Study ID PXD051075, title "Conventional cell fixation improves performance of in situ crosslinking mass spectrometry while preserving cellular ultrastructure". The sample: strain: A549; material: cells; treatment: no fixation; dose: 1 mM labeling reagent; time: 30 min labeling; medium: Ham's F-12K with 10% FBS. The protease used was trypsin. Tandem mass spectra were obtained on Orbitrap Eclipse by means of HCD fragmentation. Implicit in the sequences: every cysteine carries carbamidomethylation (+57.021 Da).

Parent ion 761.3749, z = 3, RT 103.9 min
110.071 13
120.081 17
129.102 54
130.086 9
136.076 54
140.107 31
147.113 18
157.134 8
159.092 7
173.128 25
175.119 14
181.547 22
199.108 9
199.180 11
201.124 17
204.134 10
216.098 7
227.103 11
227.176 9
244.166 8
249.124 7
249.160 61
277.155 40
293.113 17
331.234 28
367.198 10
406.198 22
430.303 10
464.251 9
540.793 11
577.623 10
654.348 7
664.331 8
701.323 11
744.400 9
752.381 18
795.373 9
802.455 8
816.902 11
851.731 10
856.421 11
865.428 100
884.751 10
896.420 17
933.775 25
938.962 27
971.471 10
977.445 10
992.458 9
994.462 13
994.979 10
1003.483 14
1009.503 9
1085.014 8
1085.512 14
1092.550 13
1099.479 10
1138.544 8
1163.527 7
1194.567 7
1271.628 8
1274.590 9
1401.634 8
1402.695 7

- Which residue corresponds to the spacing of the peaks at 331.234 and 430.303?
  A difference of 99.069 is observed; it matches valine (V), residue mass 99.068.

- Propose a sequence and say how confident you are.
  IYEFPETDDEEENKLVK(prop)K
Reliability: probable, 90%

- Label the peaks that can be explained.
  120.081: imm(F)
129.102: y1-H2O
130.086: y1-NH3
136.076: imm(Y)
147.113: y1
199.108: internal PE-CO
227.103: internal PE
249.160: a2
277.155: b2
293.113: internal YE
331.234: y2
406.198: b3
430.303: y3
752.381: y12^2+
816.902: y13^2+
856.421: y14-H2O^2+
865.428: y14^2+
938.962: y15^2+
994.979: y16-NH3^2+
1003.483: y16^2+
1085.014: y17^2+
1085.512: y17^2+ iso1
1402.695: y11

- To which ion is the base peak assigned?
  What appears at m/z 865.428 is y14^2+, namely the last 14 residues (PETDDEEENKLVKK), charge 2+.

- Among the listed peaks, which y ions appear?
  y1, y2, y3, y11, y12, y13, y14, y15, y16 and y17.